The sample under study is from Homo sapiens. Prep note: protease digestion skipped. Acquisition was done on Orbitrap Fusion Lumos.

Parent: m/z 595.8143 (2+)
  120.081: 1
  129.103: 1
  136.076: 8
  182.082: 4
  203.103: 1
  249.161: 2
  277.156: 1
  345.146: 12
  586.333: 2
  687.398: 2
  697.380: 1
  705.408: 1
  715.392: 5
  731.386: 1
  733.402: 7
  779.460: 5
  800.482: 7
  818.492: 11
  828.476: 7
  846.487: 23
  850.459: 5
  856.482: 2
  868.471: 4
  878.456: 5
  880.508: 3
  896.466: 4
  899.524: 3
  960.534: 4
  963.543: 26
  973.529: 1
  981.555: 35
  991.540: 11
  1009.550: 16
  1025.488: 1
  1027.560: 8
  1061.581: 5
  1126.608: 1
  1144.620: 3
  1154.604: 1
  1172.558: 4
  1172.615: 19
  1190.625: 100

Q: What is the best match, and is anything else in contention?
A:
* ETARKFLYY	98%

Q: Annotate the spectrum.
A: 182.082 [y1], 345.146 [y2], 960.534 [y7], 1061.581 [y8], 586.333 [b5], 733.402 [b6], 846.487 [b7], 1009.550 [b8], 715.392 [b6-H2O], 828.476 [b7-H2O], 991.540 [b8-H2O], 203.103 [a2], 705.408 [a6], 818.492 [a7], 981.555 [a8], 1190.625 [parent], 120.081 [F immonium], 136.076 [Y immonium]

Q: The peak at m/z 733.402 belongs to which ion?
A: You are looking at b6 at m/z 733.402, which corresponds to the first 6 residues (ETARKF), charge 1+.

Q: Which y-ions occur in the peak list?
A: y1, y2, y7 and y8.

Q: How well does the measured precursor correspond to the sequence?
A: Theoretical m/z 595.8139; mass error +0.7 ppm.